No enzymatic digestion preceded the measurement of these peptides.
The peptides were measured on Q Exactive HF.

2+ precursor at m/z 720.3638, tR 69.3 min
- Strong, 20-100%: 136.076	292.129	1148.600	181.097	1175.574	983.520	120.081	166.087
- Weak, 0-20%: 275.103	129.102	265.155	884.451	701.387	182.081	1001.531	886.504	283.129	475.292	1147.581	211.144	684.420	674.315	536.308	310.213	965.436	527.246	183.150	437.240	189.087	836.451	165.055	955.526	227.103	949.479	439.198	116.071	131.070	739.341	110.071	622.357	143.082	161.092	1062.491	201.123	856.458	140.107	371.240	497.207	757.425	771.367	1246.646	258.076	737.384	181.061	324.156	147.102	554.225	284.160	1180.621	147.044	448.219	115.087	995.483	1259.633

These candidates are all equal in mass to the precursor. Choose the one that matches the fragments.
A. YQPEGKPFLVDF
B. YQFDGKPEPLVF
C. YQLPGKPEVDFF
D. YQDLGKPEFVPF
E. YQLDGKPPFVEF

B - YQFDGKPEPLVF.

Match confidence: almost certain, 99%
Fragment ions: y(1) +F at 166.087 | y(2) +V at 265.155 | y(4) +PL at 475.292 | y(6) +PE at 701.387 | y(8) +GK at 886.504 | y(9) +D at 1001.531 | y(10) +F at 1148.600 | b(2) +YQ at 292.129 | b(3) +F at 439.198 | b(4) +D at 554.225 | b(6) +GK at 739.341 | b(8) +PE at 965.436 | b(9) +P at 1062.491 | b(10) +L at 1175.574 | y(9)-H2O at 983.520 | y(11)-NH3 at 1259.633 | b(2)-NH3 at 275.103 | a(10) at 1147.581 | internal-PL-CO at 183.150 | internal-PL at 211.144 | internal-PE at 227.103 | internal-PLV at 310.213 | internal-PEP at 324.156 | internal-PEPL at 437.240 | internal-FDGK at 448.219 | internal-PEPLV at 536.308 | immonium F at 120.081 | immonium Y at 136.076